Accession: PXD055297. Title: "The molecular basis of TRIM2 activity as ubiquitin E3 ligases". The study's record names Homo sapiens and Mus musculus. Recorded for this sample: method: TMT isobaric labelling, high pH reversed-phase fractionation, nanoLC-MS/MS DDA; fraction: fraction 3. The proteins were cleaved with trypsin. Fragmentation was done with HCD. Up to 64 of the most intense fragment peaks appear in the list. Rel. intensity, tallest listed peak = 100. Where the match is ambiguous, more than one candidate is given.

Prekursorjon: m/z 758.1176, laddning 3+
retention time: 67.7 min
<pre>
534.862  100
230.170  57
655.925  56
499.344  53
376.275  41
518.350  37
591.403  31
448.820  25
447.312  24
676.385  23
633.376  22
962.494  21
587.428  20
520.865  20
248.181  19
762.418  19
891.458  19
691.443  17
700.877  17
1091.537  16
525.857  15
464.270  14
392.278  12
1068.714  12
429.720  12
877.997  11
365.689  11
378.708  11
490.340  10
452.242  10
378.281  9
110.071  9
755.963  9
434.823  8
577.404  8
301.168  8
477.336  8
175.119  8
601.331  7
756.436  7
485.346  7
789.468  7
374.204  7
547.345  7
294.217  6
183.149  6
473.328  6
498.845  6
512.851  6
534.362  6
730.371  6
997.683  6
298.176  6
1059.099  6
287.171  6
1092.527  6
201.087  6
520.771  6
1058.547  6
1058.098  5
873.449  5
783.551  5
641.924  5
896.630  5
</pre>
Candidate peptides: {"[TMT6plex]-K[TMT6plex]PVLTAIEAEEDAAK[TMT6plex]": "99%"}
PTMs: a TMT 6/10/11-plex tag on the N-terminus, a TMT 6/10/11-plex tag on K1 and a TMT 6/10/11-plex tag on K15
Calculated monoisotopic mass: 2271.3294 Da
Bonds covered: 13 of 14
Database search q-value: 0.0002
Protein match: Isoform 2 of Protein sel-1 homolog 1 (Sel1l, Q9Z2G6-2)
Species: Mus musculus
Precursor neutral mass: 2271.331 Da
Stretches of unproven order: P2-V3
Ion assignments: 376.275 is y1, 447.312 is y2, 518.350 is y3, 633.376 is y4, 762.418 is y5, 891.458 is y6, 962.494 is y7, 1091.537 is y8, 587.428 is b1, 294.217 is b1(2+), 783.551 is b3, 392.278 is b3(2+), 896.630 is b4, 448.820 is b4(2+), 997.683 is b5, 499.344 is b5(2+), 1068.714 is b6, 534.862 is b6(2+), 591.403 is b7(2+), 655.925 is b8(2+), 691.443 is b9(2+), 755.963 is b10(2+), 877.997 is b12(2+), 873.449 is y6-18, 490.340 is b5-18(2+), 525.857 is b6-18(2+), 201.087 is internal-EA, 230.170 is whole tag